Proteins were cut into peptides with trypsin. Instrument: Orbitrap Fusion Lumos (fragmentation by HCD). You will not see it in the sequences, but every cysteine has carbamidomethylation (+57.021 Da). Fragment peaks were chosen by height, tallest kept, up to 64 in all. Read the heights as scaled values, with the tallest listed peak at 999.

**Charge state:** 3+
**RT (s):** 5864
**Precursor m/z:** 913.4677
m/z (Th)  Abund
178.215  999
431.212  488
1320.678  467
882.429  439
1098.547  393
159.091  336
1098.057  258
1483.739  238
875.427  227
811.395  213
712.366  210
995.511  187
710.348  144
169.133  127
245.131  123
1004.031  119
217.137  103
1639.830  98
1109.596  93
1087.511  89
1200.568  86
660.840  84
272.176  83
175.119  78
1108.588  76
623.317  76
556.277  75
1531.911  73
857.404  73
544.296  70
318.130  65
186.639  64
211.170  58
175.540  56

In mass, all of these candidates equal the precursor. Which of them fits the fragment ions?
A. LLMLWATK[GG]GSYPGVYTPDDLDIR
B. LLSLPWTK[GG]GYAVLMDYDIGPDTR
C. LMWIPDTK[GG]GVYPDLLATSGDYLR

C, i.e. LMWIPDTK[GG]GVYPDLLATSGDYLR. Series b and y, matched ions: 1 for A, 1 for B and 15 for C.

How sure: 0.99
Peaks accounted for:
175.12: y1 +R
623.32: y5
710.35: y6 +S
811.40: y7 +T
882.43: y8 +A
995.51: y9 +L
1108.59: y10 +L
1320.68: y12 +PD
660.84: y12^2
1483.74: y13 +Y
1639.83: y15 +GV
1098.06: y19^2
245.13: b2 +LM
431.21: b3 +W
544.30: b4 +I
217.14: a2
712.37: int PDTK[GG]GV
159.09: imm. W
1109.60: y10 13C